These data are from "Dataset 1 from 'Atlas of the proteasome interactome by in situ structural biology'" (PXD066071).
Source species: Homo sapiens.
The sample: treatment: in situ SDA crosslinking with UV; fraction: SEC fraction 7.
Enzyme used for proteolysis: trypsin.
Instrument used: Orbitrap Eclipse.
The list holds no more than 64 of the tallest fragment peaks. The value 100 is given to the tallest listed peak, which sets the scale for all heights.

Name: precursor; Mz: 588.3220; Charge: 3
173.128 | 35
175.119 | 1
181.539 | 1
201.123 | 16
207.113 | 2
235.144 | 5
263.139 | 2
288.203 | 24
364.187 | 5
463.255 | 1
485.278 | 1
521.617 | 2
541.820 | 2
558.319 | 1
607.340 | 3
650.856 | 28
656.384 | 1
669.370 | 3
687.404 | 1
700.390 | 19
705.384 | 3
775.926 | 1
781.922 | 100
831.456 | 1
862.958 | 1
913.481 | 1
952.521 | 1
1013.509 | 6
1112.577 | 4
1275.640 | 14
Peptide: TVYVSMIALERPDLR, 99%
Monoisotopic mass: 1761.9447 Da | Mass error: -0.3 ppm | Species: Homo sapiens | Precursor neutral mass: 1761.944 Da | Stretches of unproven order: A8-E10, R11-D13
Ion assignments: 173.128 a2, 175.119 y1, 201.123 b2, 235.144 int(VY-CO), 263.139 int(VY), 288.203 y2, 364.187 b3, 463.255 b4, 485.278 y8^2+, 521.617 y13^3+, 541.820 y9^2+, 607.340 y10^2+, 650.856 y11^2+, 656.384 y5, 700.390 y12^2+, 781.922 y13^2+, 831.456 y14^2+, 952.521 y8-NH3